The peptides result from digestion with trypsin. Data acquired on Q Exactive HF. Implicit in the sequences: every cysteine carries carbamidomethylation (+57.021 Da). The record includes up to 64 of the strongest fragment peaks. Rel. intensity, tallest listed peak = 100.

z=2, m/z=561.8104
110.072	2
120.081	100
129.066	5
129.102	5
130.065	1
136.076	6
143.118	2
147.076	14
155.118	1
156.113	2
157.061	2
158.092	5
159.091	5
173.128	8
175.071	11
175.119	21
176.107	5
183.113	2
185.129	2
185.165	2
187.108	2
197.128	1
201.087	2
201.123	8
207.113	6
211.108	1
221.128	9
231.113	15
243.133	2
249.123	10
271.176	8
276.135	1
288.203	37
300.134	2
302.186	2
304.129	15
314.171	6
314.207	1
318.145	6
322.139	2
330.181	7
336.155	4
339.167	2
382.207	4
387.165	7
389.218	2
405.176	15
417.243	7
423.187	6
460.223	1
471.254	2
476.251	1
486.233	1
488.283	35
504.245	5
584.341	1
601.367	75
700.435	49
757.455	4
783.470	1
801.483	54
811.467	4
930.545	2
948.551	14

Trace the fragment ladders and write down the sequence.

Precursor m/z = 561.8104, charge = 2+, neutral mass = 1121.606 Da.

y series, reading in from the C-terminus, initial value water plus a proton (19.018):
y1 175.119: +156.101 = R
y2 288.203: +113.084 = L/I
y3 417.243: +129.040 = E
y4 488.283: +71.040 = A
y5 601.367: +113.084 = L/I
y6 700.435: +99.068 = V
y7 801.483: +101.048 = T
y8 948.551: +147.068 = F
Beyond the last y ion, up to the whole peptide (MH+): 174.06 = a mass that would fit S + S

b series, N-terminal end first, starting from the mass of a proton (1.007):
b2 175.071: +174.064 = a mass that would fit S + S
b3 322.139: +147.068 = F
b4 423.187: +101.048 = T

The steps fix [174.064 Da]FTVLAELR, where a mass stands for residues that they leave open. L = Leu or Ile.

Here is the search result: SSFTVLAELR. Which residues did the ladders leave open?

- SS: calculated 174.064, observed 174.064
Its calculated mass is 1121.608 Da, and the precursor gives 1121.606.

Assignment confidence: firm
Ion assignments:
m/z 120.081: imm F
m/z 147.076: a_2+
m/z 157.061: b_2-H2O+
m/z 158.092: y_1-NH3+
m/z 173.128: internal TV-CO
m/z 175.071: b_2+
m/z 175.119: y_1+
m/z 183.113: internal TV-H2O
m/z 185.129: internal LA
m/z 201.087: internal AE
m/z 201.123: internal TV
m/z 221.128: internal FT-CO
m/z 231.113: internal FT-H2O
m/z 243.133: internal EL
m/z 249.123: internal FT
m/z 271.176: y_2-NH3+
m/z 288.203: y_2+
m/z 304.129: b_3-H2O+
m/z 314.171: internal LAE
m/z 314.207: internal TVL
m/z 318.145: internal SFT-H2O
m/z 322.139: b_3+
m/z 336.155: internal SFT
m/z 405.176: b_4-H2O+
m/z 417.243: y_3+
m/z 423.187: b_4+
m/z 471.254: y_4-NH3+
m/z 488.283: y_4+
m/z 504.245: b_5-H2O+
m/z 584.341: y_5-NH3+
m/z 601.367: y_5+
m/z 700.435: y_6+
m/z 783.470: y_7-H2O+
m/z 801.483: y_7+
m/z 930.545: y_8-H2O+
m/z 948.551: y_8+